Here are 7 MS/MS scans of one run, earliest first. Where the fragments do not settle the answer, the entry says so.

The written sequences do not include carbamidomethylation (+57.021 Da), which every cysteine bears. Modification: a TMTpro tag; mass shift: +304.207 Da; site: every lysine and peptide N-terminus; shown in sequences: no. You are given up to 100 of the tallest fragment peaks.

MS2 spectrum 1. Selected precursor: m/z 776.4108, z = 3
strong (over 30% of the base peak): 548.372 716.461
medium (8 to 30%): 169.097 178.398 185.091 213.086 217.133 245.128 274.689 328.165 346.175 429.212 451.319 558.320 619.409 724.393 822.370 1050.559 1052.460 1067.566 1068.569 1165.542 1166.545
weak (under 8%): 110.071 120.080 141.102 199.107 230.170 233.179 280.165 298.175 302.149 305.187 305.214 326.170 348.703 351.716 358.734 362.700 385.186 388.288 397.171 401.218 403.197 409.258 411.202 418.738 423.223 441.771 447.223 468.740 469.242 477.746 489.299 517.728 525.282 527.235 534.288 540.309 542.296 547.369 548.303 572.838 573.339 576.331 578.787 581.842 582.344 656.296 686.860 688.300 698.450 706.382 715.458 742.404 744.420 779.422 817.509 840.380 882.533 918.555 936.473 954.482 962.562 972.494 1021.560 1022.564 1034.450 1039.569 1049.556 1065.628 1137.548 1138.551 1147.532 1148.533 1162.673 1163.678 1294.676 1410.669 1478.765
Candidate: PSS(ph)PSPDLPFTTPAPK
Certainty: moderate, 80%
Alternative assignments: PSSPS(ph)PDLPFTTPAPK (very weak, 15%)
Protein match: Cyanocobalamin reductase / alkylcobalamin dealkylase (MMACHC, Q9Y4U1) | Organism: Homo sapiens
What each peak is (first sequence):
120.080	imm(F)
141.102	internal PA-CO
169.097	internal PA
185.091	internal PS
199.107	internal TP
213.086	internal PD
217.133	internal PF-CO
245.128	internal PF
274.689	y2++
305.214	cleaved tag
326.170	internal PDL
328.165	internal PFT-H2O
346.175	internal PFT
358.734	y4++
397.171	internal PSPD
409.258	y5++
423.223	internal PDLP
447.223	internal PFTT
451.319	y1
489.299	b2
548.372	y2
558.320	b3-H3PO4
572.838	y8-H2O++
581.842	y8++
582.344	y8++ isotope
619.409	y3
656.296	b3
698.450	y4-H2O
716.461	y4
742.404	b5-H3PO4
744.420	y11++
779.422	y12-NH3++
817.509	y5
822.370	b5-H2O
840.380	b5
918.555	y6
954.482	b7-H3PO4
1034.450	b7-H2O
1052.460	b7
1065.628	y7
1067.566	b8-H3PO4
1068.569	b8-H3PO4 isotope
1137.548	a8
1138.551	a8 isotope
1147.532	b8-H2O
1148.533	b8-H2O isotope
1162.673	y8
1165.542	b8
1166.545	b8 isotope

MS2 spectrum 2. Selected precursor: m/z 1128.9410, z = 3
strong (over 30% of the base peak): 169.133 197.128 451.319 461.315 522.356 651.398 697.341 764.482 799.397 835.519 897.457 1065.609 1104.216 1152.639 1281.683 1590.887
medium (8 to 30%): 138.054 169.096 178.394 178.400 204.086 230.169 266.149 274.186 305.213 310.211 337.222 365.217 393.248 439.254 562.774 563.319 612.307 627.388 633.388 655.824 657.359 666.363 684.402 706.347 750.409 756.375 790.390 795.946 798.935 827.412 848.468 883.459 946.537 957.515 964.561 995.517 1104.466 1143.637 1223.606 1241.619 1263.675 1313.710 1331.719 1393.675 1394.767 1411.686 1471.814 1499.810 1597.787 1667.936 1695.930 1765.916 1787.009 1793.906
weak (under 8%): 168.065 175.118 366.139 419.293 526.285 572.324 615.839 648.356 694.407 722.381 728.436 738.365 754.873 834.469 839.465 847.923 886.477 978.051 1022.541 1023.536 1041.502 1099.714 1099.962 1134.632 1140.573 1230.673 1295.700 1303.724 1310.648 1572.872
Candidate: RPS(ph)TSQTVSTPAPVPVIESTEAIEAK with an M+1 precursor
Certainty: weak, 45%
Alternative assignments: RPSTS(ph)QTVSTPAPVPVIESTEAIEAK with an M+1 precursor (very weak, 30%); RPST(ph)SQTVSTPAPVPVIESTEAIEAK with an M+1 precursor (very weak, 20%)
Protein match: Nucleoprotein TPR (TPR, P12270) | Organism: Homo sapiens
What each peak is (first sequence):
169.096	internal PA
169.133	internal PV-CO
197.128	internal PV
266.149	internal PAP
305.213	cleaved tag
310.211	internal PVI
365.217	internal PAPV
393.248	internal PVPV
439.254	internal PVIE
451.319	y1
461.315	b1
522.356	y2
526.285	internal PVIES
562.774	b7-H2O++
572.324	b8-H3PO4++
612.307	b8-H2O++
615.839	b9-H3PO4++
627.388	b3-H3PO4
633.388	y3-H2O
651.398	y3
655.824	b9-H2O++
666.363	b10-H3PO4++
706.347	b10-H2O++
728.436	b4-H3PO4
750.409	b12-H3PO4++
754.873	b11-H2O++
764.482	y4
790.390	b12-H2O++
795.946	y12++
798.935	b13-H3PO4++
799.397	b12++
835.519	y5
847.923	b13++
848.468	b14-H3PO4++
897.457	b14++
964.561	y6
978.051	y16++
995.517	b16++
1041.502	b6
1065.609	y7
1134.632	y8-H2O
1143.637	b8-H3PO4
1152.639	y8
1223.606	b8-H2O
1230.673	b9-H3PO4
1241.619	b8
1263.675	y9-H2O
1281.683	y9
1331.719	b10-H3PO4
1394.767	y10
1411.686	b10-H2O
1499.810	b12-H3PO4
1572.872	y12-H2O
1590.887	y12
1597.787	b12
1695.930	b14-H3PO4
1765.916	a14
1787.009	y14
1793.906	b14

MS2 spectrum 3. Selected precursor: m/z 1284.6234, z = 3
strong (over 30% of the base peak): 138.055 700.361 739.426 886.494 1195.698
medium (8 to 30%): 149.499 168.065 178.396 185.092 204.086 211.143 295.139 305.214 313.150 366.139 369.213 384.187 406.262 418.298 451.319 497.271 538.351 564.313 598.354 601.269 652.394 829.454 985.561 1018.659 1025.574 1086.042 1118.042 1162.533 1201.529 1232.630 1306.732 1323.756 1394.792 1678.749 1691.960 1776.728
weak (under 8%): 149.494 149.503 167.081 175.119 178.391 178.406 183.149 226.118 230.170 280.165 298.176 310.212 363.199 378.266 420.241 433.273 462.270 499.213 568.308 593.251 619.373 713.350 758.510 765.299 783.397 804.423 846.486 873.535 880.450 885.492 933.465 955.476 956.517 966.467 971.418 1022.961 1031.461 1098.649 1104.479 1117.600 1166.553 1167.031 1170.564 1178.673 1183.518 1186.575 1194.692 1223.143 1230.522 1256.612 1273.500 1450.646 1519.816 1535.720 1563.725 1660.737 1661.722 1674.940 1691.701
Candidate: TPS(ph)TMENDSSNLDPSQAPSLAQPLVFSNSK with an M+1 precursor
Certainty: weak, 40%
Alternative assignments: TPST(ph)MENDSSNLDPSQAPSLAQPLVFSNSK with an M+1 precursor (very weak, 30%); TPS(ph)TMENDSSNLDPSQ(deam)APSLAQPLVFSNSK (very weak, 25%)
Protein match: Ubiquitin-associated protein 2-like (UBAP2L, Q14157) | Organism: Homo sapiens
What each peak is (first sequence):
167.081	internal PS-H2O
183.149	internal PL-CO
185.092	internal PS
211.143	internal PL
226.118	internal QP
280.165	internal PSL-H2O
295.139	internal PSQ-H2O
298.176	internal PSL
305.214	cleaved tag
310.212	internal PLV
313.150	internal PSQ
369.213	internal APSL
378.266	a1
384.187	internal PSQA
406.262	b1
451.319	y1
497.271	internal PSLAQ
538.351	y2
598.354	y8++
652.394	y3
739.426	y4
804.423	b5-H3PO4
846.486	y13++
886.494	y5
933.465	b6-H3PO4
985.561	y6
1098.649	y7
1162.533	b8-H3PO4
1178.673	y8-NH3
1195.698	y8
1306.732	y9-NH3
1323.756	y9
1394.792	y10
1450.646	b11-H3PO4
1563.725	b12-H3PO4
1674.940	y13-NH3
1678.749	b13-H3PO4
1691.960	y13
1776.728	b13

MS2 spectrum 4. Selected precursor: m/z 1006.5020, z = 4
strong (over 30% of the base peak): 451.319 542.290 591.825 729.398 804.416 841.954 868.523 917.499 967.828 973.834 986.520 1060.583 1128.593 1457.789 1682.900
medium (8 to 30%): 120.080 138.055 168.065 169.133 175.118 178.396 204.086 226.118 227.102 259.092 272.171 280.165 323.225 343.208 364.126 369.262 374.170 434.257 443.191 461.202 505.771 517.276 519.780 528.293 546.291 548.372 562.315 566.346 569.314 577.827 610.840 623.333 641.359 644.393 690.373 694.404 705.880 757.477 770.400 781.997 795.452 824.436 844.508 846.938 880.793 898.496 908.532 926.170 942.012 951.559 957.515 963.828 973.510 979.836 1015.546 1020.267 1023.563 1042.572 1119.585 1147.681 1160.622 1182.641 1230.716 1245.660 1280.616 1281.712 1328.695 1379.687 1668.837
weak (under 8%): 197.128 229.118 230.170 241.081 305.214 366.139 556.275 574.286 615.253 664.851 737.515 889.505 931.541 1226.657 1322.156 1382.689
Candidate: EQQNIS(ph)PVVEEEPEFSLPQPSLHDLTQDK with an M+1 precursor
Certainty: very strong, 99%
Modified residues: phosphorylation on S6 | Protein match: Zinc finger C3H1 domain-containing protein (ZFC3H1, O60293) | Organism: Homo sapiens | Stretches of unproven order: S6-V8, P13-E14, P18-Q19, P20-L22
What each peak is:
120.080	imm(F)
169.133	internal PV-CO
197.128	internal PV
226.118	internal PQ
227.102	internal EP
229.118	internal VE
241.081	internal EE-H2O
259.092	internal EE
305.214	cleaved tag
364.126	internal S(ph)PV
374.170	internal PEF
434.257	b1
451.319	y1
461.202	internal PEFS
562.315	b2
566.346	y2
574.286	internal PEFSL
690.373	b3
694.404	y3
729.398	y10++
795.452	y4
804.416	b4
841.954	y12++
889.505	a5
898.496	y13++
908.532	y5
917.499	b5
942.012	y14++
986.520	b6-H3PO4
1015.546	y15++
1023.563	y6
1119.585	y17-H2O++
1128.593	y17++
1160.622	y7
1182.641	b8-H3PO4
1280.616	b8
1281.712	b9-H3PO4
1322.156	y20++
1379.687	b9
1457.789	y10
1668.837	b12-H3PO4
1682.900	y12

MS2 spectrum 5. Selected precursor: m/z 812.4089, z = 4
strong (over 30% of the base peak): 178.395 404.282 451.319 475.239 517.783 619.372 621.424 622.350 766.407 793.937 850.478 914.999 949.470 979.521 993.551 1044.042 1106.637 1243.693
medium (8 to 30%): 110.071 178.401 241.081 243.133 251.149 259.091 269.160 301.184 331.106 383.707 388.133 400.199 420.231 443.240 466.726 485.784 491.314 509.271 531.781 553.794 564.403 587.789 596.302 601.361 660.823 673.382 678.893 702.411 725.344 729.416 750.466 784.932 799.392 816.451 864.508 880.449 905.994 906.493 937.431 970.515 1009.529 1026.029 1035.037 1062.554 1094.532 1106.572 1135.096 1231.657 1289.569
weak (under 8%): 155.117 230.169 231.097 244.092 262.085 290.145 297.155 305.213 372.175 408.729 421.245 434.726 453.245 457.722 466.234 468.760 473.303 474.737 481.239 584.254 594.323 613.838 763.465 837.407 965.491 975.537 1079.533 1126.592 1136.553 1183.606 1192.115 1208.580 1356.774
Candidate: VSQM(ox)NS(ph)LEQ(deam)ELETIHLENEGLK
Certainty: strong, 90%
Modified residues: oxidation on M4, phosphorylation on S6 and deamidation on Q9 | Protein match: Ninein (NIN, Q8N4C6) | Organism: Homo sapiens | Stretches of unproven order: S6-L7
What each peak is:
110.071	imm(H)
231.097	internal ET
241.081	internal EQ(deam)-H2O
243.133	internal LE
244.092	internal EN
251.149	internal IH
259.091	internal EQ(deam)
262.085	internal M(ox)N
305.213	cleaved tag
372.175	internal LEQ(deam)
388.133	internal EQ(deam)E
404.282	b1
451.319	y1
473.303	b2-H2O
481.239	internal ETIH
491.314	b2
564.403	y2
601.361	b3-H2O
613.838	y8-NH3++
619.372	b3
621.424	y3
622.350	y8++
678.893	y9++
702.411	b4-CH4SO
729.416	y10++
750.466	y4
766.407	b4
784.932	y11-H2O++
793.937	y11++
816.451	b5-CH4SO
850.478	y12++
864.508	y5
880.449	b5
905.994	y13-H2O++
906.493	y13-NH3++
914.999	y13++
949.470	b6-H3PO4
970.515	y14-H2O++
975.537	y6-H2O
979.521	y14++
993.551	y6
1035.037	y15-H2O++
1044.042	y15++
1062.554	b7-H3PO4
1106.637	y7
1135.096	y17-H3PO4++
1192.115	y18-H3PO4++
1243.693	y8
1289.569	b8
1356.774	y9

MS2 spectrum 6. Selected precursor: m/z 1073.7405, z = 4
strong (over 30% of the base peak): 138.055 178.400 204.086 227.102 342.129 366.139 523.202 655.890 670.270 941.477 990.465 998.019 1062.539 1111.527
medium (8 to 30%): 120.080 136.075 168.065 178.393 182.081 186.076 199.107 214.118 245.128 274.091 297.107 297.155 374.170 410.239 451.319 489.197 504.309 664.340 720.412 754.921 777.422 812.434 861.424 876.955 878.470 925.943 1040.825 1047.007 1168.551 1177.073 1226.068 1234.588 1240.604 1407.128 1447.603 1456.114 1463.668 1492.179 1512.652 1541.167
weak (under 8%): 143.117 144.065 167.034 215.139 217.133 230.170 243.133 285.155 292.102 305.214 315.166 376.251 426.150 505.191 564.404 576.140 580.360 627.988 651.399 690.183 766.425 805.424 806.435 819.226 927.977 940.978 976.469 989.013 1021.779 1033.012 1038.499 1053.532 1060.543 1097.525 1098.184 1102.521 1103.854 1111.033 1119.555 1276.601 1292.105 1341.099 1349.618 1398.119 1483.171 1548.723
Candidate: AQCITKES(ph)DEELENDDDDDLGINVTIFPEDY with an M+1 precursor
Certainty: very strong, 98%
Modified residues: phosphorylation on S8 | Protein match: tRNA wybutosine-synthesizing protein 3 homolog (TYW3, Q6IPR3) | Organism: Homo sapiens | Stretches of unproven order: S8-D9, I22-I26
What each peak is:
120.080	imm(F)
136.075	imm(Y)
182.081	y1
199.107	internal PE-CO
214.118	internal NV
215.139	internal IT
217.133	internal FP-CO
227.102	internal PE
243.133	internal EL
245.128	internal FP
285.155	internal GIN
297.107	y2
297.155	internal NVT-H2O
305.214	cleaved tag
315.166	internal NVT
342.129	internal PED
374.170	internal FPE
376.251	b1
426.150	y3
489.197	internal FPED
504.309	b2
505.191	y4-H2O
523.202	y4
655.890	b6++
664.340	b3
670.270	y5
720.412	b7++
754.921	b8-H3PO4++
777.422	b4
812.434	b9-H3PO4++
861.424	b9++
876.955	b10-H3PO4++
878.470	b5
925.943	b10++
941.477	b11-H3PO4++
990.465	b11++
998.019	b12-H3PO4++
1038.499	b12-NH3++
1047.007	b12++
1062.539	b13-H3PO4++
1102.521	b13-H2O++
1111.527	b13++
1119.555	b14-H3PO4++
1168.551	b14++
1177.073	b15-H3PO4++
1226.068	b15++
1234.588	b16-H3PO4++
1292.105	b17-H3PO4++
1341.099	b17++
1349.618	b18-H3PO4++
1407.128	b19-H3PO4++
1447.603	b19-NH3++
1456.114	b19++
1463.668	b20-H3PO4++
1492.179	b21-H3PO4++
1512.652	b20++
1541.167	b21++
1548.723	b22-H3PO4++

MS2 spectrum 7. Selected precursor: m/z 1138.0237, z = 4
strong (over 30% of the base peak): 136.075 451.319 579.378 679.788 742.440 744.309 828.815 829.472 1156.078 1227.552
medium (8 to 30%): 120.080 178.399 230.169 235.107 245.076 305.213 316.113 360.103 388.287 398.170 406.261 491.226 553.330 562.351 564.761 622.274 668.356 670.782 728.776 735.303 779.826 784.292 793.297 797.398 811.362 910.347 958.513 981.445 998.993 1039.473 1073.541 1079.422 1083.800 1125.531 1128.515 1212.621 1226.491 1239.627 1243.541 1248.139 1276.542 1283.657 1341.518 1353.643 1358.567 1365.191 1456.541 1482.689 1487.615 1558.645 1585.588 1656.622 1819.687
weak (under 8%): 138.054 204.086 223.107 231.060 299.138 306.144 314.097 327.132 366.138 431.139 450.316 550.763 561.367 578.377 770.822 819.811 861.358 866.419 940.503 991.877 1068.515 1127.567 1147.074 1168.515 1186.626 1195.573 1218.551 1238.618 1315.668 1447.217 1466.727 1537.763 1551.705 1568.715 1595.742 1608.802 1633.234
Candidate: TFDES(ph)DFDDEAYYAALGTRPPINMEELDESYQK with an M+1 precursor
Certainty: very strong, 99%
Modified residues: phosphorylation on S5 | Protein match: Lymphokine-activated killer T-cell-originated protein kinase (PBK, Q96KB5) | Organism: Homo sapiens | Stretches of unproven order: S5-D6, T18-R19, P20-E25
What each peak is:
120.080	imm(F)
136.075	imm(Y)
231.060	internal DD
235.107	internal AY
245.076	internal DE
299.138	internal YY-CO
305.213	cleaved tag
306.144	internal YAA
316.113	internal DEA
327.132	internal YY
360.103	internal DDE
398.170	internal AYY
406.261	b1
431.139	internal DDEA
451.319	y1
553.330	b2
561.367	y2-H2O
562.351	y2-NH3
579.378	y2
668.356	b3
742.440	y3
797.398	b4
829.472	y4
866.419	b5-H3PO4
940.503	y5-H2O
958.513	y5
981.445	b6-H3PO4
998.993	y14++
1073.541	y6
1079.422	b6
1127.567	y16++
1128.515	b7-H3PO4
1147.074	y17-H2O++
1156.078	y17++
1186.626	y7
1212.621	y18++
1226.491	b7
1227.552	b19-H3PO4++
1239.627	y19-NH3++
1243.541	b8-H3PO4
1248.139	y19++
1276.542	b19++
1283.657	y20++
1315.668	y8
1341.518	b8
1358.567	b9-H3PO4
1365.191	y21++
1456.541	b9
1487.615	b10-H3PO4
1537.763	y24-H2O++
1558.645	b11-H3PO4
1585.588	b10
1656.622	b11
1819.687	b12

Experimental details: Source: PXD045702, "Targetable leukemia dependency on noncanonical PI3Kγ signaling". Species: Homo sapiens. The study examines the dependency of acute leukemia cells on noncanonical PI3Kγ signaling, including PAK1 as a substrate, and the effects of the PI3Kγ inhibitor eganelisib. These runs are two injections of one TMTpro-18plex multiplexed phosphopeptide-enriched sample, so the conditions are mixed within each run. Urea lysis, reduction/alkylation, LysC/trypsin digestion, TMTpro-18plex labelling, Fe-NTA phosphopeptide enrichment (mini-phos), StageTip desalting; nanoLC on Accucore C18 column, Orbitrap Fusion Lumos with FAIMSpro, high-resolution MS2. Sample details: extract: phosphopeptide enrichment (Fe-NTA). The digest was prepared with trypsin. Spectra were acquired by HCD fragmentation; the instrument was Orbitrap Fusion Lumos.